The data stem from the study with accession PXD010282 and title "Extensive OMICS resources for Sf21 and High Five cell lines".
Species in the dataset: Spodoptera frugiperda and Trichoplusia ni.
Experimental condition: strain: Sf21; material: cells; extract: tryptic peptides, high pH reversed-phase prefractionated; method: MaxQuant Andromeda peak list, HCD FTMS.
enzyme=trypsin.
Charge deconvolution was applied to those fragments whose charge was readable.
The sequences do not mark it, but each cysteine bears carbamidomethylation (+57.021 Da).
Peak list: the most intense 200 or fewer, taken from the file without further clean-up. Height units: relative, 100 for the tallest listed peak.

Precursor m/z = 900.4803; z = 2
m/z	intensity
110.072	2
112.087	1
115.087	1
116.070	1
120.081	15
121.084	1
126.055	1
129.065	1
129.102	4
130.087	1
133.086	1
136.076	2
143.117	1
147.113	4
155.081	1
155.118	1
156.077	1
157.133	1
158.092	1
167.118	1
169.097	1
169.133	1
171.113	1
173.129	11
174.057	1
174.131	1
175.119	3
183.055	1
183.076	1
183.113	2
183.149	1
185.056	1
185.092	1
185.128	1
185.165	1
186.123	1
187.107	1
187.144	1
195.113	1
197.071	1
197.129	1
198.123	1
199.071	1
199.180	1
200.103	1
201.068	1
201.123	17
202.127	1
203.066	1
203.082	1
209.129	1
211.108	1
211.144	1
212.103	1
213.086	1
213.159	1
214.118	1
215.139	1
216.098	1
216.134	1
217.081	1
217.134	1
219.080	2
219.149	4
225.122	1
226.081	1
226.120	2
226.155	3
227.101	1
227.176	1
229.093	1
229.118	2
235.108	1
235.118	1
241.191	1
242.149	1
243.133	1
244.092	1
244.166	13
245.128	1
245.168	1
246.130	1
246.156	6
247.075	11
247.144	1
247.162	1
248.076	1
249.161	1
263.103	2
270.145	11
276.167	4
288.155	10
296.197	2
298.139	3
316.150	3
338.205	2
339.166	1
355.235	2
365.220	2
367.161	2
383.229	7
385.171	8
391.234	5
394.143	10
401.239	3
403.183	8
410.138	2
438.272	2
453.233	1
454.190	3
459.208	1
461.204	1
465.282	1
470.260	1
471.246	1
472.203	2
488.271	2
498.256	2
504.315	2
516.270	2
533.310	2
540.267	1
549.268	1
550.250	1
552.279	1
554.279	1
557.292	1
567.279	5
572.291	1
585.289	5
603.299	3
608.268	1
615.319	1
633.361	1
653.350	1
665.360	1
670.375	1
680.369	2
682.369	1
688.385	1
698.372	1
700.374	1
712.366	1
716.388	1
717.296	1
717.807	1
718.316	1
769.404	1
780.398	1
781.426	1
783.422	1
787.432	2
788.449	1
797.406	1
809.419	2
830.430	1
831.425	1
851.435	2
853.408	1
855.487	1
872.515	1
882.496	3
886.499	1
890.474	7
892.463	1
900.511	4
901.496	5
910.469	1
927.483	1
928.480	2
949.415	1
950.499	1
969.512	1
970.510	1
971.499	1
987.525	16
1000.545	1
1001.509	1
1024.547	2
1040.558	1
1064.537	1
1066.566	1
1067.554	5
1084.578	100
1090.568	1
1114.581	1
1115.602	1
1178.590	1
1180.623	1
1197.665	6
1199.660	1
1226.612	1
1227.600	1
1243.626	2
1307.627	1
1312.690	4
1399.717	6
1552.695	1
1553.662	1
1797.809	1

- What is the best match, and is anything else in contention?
  SLSLSDIPPPQIFETR
Estimated confidence: very strong
Lower-ranked matches: none found

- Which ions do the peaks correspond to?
  R-NH3 immonium = 112.087 | F immonium = 120.081 | F immonium isotope = 121.084 | y1-NH3 = 158.092 | internal-PP-CO = 167.118 | a2 = 173.129 | a2 isotope = 174.131 | y1 = 175.119 | b2-H2O = 183.113 | internal-IP-CO = 183.149 | internal-SD-H2O = 185.056 | internal-PP = 195.113 | internal-PQ-CO = 198.123 | b2 = 201.123 | b2 isotope = 202.127 | internal-SD = 203.066 | internal-IP = 211.144 | internal-PQ = 226.120 | internal-DI = 229.118 | internal-QI = 242.149 | b3-H2O = 270.145 | y2 = 276.167 | b3 = 288.155 | internal-LSD-H2O = 298.139 | internal-LSD = 316.150 | b4-H2O = 383.229 | b4 = 401.239 | internal-SLSD = 403.183 | b5-H2O = 470.260 | b5 = 488.271 | internal-PPPQI = 533.310 | y4 = 552.279 | b6-H2O = 585.289 | b6 = 603.299 | y5 = 665.360 | a7 = 688.385 | b7-H2O = 698.372 | internal-PPQIFE = 712.366 | b7 = 716.388 | y7 = 890.474 | y8-H2O = 969.512 | y8 = 987.525 | y9-H2O = 1066.566 | y9-NH3 = 1067.554 | y9 = 1084.578 | y10 = 1197.665 | y11 = 1312.690 | y12 = 1399.717

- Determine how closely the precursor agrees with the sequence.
  The deviation from the calculated m/z of 900.4805 is -0.3 ppm.

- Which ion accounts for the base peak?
  m/z 1084.578 represents y9, namely the last 9 residues (PPPQIFETR), charge 1+.

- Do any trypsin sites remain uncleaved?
  Missed sites: 0.